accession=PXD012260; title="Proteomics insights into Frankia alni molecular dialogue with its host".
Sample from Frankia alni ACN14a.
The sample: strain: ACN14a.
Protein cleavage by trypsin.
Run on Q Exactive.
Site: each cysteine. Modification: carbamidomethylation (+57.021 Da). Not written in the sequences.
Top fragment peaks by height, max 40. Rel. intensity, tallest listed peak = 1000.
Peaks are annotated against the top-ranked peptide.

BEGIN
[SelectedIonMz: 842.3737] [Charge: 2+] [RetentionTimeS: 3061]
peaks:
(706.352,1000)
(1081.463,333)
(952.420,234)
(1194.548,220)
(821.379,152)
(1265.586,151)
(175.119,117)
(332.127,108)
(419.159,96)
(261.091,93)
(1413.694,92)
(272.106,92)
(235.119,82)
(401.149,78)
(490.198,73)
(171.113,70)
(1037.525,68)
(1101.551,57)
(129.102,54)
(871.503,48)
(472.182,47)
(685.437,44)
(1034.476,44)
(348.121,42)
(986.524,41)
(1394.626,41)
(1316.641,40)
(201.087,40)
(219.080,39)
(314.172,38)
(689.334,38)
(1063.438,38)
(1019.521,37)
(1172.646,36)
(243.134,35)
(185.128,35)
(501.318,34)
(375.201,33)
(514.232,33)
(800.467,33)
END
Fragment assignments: y1 = 175.119, internal AL = 185.128, internal EA = 201.087, internal SM = 219.080, internal LE = 243.134, internal ME = 261.091, b3-18 = 272.106, internal EAL = 314.172, internal MEA = 332.127, internal SME = 348.121, y3 = 375.201, b4-18 = 401.149, b4 = 419.159, b5-18 = 472.182, b5 = 490.198, y6 = 706.352, y7 = 821.379, y8 = 952.420, y9 = 1081.463, y10 = 1194.548, y11 = 1265.586, y12 = 1394.626
Plausible peptides:
  ASMEALEMDPSFAER (confident, 99%)
Mods: none
Theoretical neutral mass: 1682.7280 Da
Mass error: +2.9 ppm
Bond coverage: 9 of 14
Neutral mass: 1682.733 Da
Order not shown by the fragments: A1-M3, P10-F12, A13-E14